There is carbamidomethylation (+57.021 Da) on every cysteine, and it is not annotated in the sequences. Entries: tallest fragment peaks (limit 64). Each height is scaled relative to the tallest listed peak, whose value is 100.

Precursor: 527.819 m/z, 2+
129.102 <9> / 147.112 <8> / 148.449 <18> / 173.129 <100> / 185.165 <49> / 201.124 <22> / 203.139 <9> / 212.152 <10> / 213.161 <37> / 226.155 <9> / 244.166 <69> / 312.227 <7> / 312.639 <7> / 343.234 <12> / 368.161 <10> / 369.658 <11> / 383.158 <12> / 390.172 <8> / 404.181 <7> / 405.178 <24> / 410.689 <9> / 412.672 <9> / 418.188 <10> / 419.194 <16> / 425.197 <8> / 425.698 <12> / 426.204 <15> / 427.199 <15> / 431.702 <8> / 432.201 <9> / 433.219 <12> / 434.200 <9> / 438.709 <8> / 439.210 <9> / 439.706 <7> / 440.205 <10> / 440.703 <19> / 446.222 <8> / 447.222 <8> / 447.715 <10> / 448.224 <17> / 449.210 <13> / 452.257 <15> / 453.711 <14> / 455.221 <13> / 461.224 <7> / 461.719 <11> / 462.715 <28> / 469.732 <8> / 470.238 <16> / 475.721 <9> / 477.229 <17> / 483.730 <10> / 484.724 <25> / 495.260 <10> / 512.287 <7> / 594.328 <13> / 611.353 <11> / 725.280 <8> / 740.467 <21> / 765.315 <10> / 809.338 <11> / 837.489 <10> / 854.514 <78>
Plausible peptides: {"SLNGNLLVPK": "confident"}
Modifications: none
Bond coverage: 5 of 9
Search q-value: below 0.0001
From protein: Neuroendocrine convertase 1 (Pcsk1, P63239)
Species: Mus musculus
Neutral mass: 1053.623 Da
Identified fragments:
y1 147.112
y2 244.166
y3 343.234
y7 740.467
y8 854.514
b2 201.124
y1-H2O 129.102
y2-H2O 226.155
y8-NH3 837.489
a2 173.129

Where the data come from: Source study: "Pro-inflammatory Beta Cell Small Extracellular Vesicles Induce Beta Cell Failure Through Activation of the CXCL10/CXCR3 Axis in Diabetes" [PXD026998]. Sample origin: Mus musculus. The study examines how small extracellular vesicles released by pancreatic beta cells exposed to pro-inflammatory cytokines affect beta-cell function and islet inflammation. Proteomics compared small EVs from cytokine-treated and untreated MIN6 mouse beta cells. Sample conditions: strain: MIN6; material: small extracellular vesicles from beta cells; treatment: pro-inflammatory cytokines. Proteolytic enzyme: trypsin. Spectra from Orbitrap Fusion Lumos, fragmentation method HCD.